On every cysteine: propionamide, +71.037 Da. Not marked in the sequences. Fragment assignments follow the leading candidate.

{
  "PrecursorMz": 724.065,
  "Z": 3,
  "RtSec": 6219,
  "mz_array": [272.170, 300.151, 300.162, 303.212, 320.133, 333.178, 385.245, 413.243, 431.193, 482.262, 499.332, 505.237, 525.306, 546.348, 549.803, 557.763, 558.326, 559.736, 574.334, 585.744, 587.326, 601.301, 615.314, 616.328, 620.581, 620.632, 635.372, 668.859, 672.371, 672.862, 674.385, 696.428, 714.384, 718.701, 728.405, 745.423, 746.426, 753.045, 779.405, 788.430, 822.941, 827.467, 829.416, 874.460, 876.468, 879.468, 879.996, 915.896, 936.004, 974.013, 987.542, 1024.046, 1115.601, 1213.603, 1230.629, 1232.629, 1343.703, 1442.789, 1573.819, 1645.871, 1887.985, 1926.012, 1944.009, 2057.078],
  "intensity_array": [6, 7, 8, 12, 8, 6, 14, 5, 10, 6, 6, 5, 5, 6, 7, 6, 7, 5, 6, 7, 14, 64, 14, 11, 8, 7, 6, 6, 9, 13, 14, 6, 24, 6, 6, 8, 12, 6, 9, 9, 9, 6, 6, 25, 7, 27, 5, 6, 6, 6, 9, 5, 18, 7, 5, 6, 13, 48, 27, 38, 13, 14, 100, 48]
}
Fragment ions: 303.212 (y(2)), 385.245 (a(4)), 413.243 (b(4)), 549.803 (y(9)-NH3++), 672.371 (y(11)++), 674.385 (y(5)), 728.405 (b(7)), 745.423 (y(6)), 822.941 (y(14)++), 827.467 (b(8)), 874.460 (y(7)), 879.468 (y(15)++), 987.542 (y(8)), 1115.601 (y(9)), 1213.603 (y(10)-NH3), 1230.629 (y(10)), 1343.703 (y(11)), 1442.789 (y(12)), 1573.819 (y(13)), 1926.012 (y(17)-H2O), 1944.009 (y(17)), 2057.078 (y(18))
Peptide matches:
1) ILGELAMVLDQIEAELEKR (prob. 99%)
Formula: C95H164N24O31S
Calculated monoisotopic mass: 2169.1715 Da
Bond coverage: 14 of 18
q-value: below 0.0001
Observed mass: 2169.173 Da
Stretches of unproven order: G3-E4, E15-E17, K18-R19

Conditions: The origin of the sample is Homo sapiens. The sample: material: cerebral cortex; clinical group: Alzheimer disease; extract: sarkosyl-insoluble fraction. Digest: trypsin. The mass spectrometer used for acquisition was timsTOF Pro.